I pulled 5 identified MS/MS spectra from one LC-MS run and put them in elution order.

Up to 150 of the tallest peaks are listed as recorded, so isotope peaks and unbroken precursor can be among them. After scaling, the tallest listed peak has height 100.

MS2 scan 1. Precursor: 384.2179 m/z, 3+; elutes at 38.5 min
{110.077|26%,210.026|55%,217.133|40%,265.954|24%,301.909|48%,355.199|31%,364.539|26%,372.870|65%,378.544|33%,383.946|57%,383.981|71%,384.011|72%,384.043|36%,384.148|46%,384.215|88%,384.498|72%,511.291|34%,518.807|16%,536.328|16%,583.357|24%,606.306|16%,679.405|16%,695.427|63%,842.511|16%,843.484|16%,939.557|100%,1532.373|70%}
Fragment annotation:
378.544	p-NH3³⁺
384.215	p³⁺
511.291	y4
518.807	y9²⁺
695.427	y6
939.557	y8
Best candidate: NPPFLAHLNK
Conf.: 90%
Precursor error: +2.1 ppm
Intensity explained: 28%
Stretches of unproven order: P3-F4, L5-A6, H7-K10

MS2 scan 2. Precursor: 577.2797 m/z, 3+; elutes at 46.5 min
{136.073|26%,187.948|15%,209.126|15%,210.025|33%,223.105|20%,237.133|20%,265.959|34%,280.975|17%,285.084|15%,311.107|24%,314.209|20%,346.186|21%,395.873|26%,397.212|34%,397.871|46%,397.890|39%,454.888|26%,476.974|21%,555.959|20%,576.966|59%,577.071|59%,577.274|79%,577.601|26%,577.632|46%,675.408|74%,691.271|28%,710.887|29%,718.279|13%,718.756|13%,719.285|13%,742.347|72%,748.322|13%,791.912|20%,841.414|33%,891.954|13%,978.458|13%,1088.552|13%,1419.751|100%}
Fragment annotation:
136.073	immonium Y
311.107	b2
314.209	internal TLV
397.212	y3
742.347	y6
791.912	y13²⁺
841.414	y7
978.458	y8
1419.751	y12
Best candidate: M[+15.9949]YTLVQHVMVDSYK
Conf.: 90%
Precursor error: -2.5 ppm
Intensity explained: 29%
Stretches of unproven order: T3-Q6, M9-D11, S12-K14

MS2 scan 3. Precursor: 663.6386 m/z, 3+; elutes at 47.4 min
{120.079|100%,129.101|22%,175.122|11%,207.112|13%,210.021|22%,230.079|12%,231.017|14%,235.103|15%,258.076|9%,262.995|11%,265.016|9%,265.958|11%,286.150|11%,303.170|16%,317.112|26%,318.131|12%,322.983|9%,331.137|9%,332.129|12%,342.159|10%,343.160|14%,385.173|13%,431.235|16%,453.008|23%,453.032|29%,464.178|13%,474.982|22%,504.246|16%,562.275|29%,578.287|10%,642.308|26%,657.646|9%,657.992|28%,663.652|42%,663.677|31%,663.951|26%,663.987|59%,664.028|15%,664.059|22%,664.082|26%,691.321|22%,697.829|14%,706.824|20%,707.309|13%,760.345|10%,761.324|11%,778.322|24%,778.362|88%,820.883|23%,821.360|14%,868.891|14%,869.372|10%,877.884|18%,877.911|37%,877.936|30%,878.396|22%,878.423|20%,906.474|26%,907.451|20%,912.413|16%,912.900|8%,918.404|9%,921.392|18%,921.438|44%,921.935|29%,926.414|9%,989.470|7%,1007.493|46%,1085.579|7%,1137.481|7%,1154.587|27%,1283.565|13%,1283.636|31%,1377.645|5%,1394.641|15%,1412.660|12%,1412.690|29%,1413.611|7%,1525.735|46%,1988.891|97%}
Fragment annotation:
120.079	immonium F
175.122	y1
207.112	a2
230.079	internal ND
286.150	y2-NH3
317.112	internal SND
331.137	b3-H2O
332.129	b3-NH3
343.160	internal NDI
431.235	y3
464.178	b4
504.246	y8²⁺
562.275	y4
642.308	y10²⁺
657.646	p-H2O³⁺
691.321	y5
697.829	y11-H2O²⁺
706.824	y11²⁺
760.345	y6-H2O
761.324	y6-NH3
778.362	y6
820.883	y13²⁺
868.891	y14-H2O²⁺
877.911	y14²⁺
912.413	y15-H2O²⁺
912.900	y15-NH3²⁺
921.438	y15²⁺
921.935	y15²⁺ isotope
989.470	y8-H2O
1007.493	y8
1154.587	y9
1394.641	y11-H2O
1412.660	y11
1525.735	y12
Best candidate: FSNDIEEFTKSEMQQR
Conf.: 99%
Precursor error: -0.3 ppm
Intensity explained: 46%
Stretches of unproven order: T9-K10

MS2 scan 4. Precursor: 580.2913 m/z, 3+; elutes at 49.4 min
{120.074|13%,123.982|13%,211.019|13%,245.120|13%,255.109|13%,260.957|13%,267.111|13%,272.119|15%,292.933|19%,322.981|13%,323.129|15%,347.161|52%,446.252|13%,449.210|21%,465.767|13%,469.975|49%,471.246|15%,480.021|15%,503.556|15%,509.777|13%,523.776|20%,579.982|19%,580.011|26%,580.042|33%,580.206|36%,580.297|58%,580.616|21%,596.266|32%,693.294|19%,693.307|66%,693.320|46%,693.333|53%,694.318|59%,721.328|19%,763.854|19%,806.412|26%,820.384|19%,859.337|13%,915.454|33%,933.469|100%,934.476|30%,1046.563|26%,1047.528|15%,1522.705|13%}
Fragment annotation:
347.161	y5²⁺
523.776	b9²⁺
596.266	y4
693.320	y5
763.854	y12²⁺
806.412	y6
820.384	y13²⁺
915.454	b8-H2O
933.469	b8
934.476	b8 isotope
1046.563	b9
Best candidate: VINDKFDTLPFC[+57.0215]NR
Conf.: 90%
Precursor error: +0.7 ppm
Intensity explained: 35%
Stretches of unproven order: N3-T8, F11-R14

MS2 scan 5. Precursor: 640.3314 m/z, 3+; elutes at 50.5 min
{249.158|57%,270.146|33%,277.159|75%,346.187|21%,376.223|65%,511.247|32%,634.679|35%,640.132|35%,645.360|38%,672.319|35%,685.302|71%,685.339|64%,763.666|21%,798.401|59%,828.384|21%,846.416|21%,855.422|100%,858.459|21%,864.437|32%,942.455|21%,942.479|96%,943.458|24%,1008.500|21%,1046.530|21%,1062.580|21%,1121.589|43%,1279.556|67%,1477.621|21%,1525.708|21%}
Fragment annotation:
249.158	a2
277.159	b2
376.223	b3
511.247	y4
645.360	b6-H2O
685.302	y6
798.401	y7
855.422	y8
864.437	b8
942.455	y9
943.458	y9 isotope
1121.589	b11
Best candidate: YLVTSVSNLSGISSSNYK
Conf.: 90%
Precursor error: +2.1 ppm
Intensity explained: 52%
Stretches of unproven order: Y1-L2, T4-N8, S15-K18

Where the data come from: The proteins were cleaved with trypsin.